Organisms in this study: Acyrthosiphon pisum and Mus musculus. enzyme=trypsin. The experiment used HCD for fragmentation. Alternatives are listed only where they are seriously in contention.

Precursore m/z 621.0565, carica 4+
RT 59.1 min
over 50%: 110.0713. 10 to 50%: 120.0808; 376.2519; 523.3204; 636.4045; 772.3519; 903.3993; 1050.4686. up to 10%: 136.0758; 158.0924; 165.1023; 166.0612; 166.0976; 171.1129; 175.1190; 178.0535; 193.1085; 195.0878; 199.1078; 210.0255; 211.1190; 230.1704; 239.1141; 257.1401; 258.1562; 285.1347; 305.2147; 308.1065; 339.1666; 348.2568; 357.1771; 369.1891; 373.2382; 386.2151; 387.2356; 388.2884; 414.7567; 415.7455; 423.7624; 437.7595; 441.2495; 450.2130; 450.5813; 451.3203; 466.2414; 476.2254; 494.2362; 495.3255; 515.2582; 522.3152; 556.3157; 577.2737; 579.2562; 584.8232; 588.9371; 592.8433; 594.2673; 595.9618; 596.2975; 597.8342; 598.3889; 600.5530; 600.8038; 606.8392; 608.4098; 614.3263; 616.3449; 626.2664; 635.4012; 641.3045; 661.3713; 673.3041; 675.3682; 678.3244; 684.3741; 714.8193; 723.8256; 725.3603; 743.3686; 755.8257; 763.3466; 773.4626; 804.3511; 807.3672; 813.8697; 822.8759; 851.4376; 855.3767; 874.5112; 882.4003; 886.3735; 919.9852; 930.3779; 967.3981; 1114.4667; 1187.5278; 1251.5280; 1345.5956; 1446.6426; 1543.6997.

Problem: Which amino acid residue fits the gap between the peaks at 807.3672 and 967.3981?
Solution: Observed difference: 160.0309. Matching residue: cysteine (C) with carbamidomethylation. Residue mass: 160.0306.

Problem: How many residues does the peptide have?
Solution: Residue count: 18.

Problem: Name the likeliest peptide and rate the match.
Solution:
1. [TMTpro]-AFIHTPTGTHFC[Carbamidomethyl]EVEQM[Oxidation]R, 99%

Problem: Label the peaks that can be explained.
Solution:
- imm. H, 110.0713
- imm. F, 120.0808
- y1-NH3, 158.0924
- internal TP-CO, 171.1129
- y1, 175.1190
- internal TP, 199.1078
- internal HT-CO, 211.1190
- internal HT, 239.1141
- internal HF-CO, 257.1401
- y2-CH4SO, 258.1562
- internal HF, 285.1347
- cleaved tag, 305.2147
- internal FC[Carbamidomethyl], 308.1065
- internal VEQ-H2O, 339.1666
- a1, 348.2568
- internal VEQ, 357.1771
- b1, 376.2519
- y3-CH4SO, 386.2151
- b4(2+), 387.2356
- b5(2+), 437.7595
- y3, 450.2130
- internal PTGTH, 494.2362
- a2, 495.3255
- y4-CH4SO, 515.2582
- b2, 523.3204
- b8-H2O(2+), 556.3157
- y4, 579.2562
- y9-CH4SO(2+), 594.2673
- b9-H2O(2+), 606.8392
- a3, 608.4098
- y5-CH4SO, 614.3263
- y9(2+), 626.2664
- b3, 636.4045
- internal PTGTHF, 641.3045
- b10-H2O(2+), 675.3682
- y5, 678.3244
- b10(2+), 684.3741
- y12-CH4SO(2+), 723.8256
- y6-CH4SO, 743.3686
- y12(2+), 755.8257
- y13-CH4SO(2+), 772.3519
- b4, 773.4626
- y13(2+), 804.3511
- y6, 807.3672
- b5, 874.5112
- y7-CH4SO, 903.3993
- y7, 967.3981
- y8-CH4SO, 1050.4686
- y8, 1114.4667
- y9-CH4SO, 1187.5278
- y9, 1251.5280
- y11-CH4SO, 1345.5956
- y12-CH4SO, 1446.6426
- y13-CH4SO, 1543.6997

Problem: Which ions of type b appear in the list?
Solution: b1, b2, b3, b4, b5 and b10.

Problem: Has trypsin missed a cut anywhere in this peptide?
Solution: It has none.

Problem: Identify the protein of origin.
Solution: Uricase (Uox, P25688, Mus musculus), residues 130 to 147.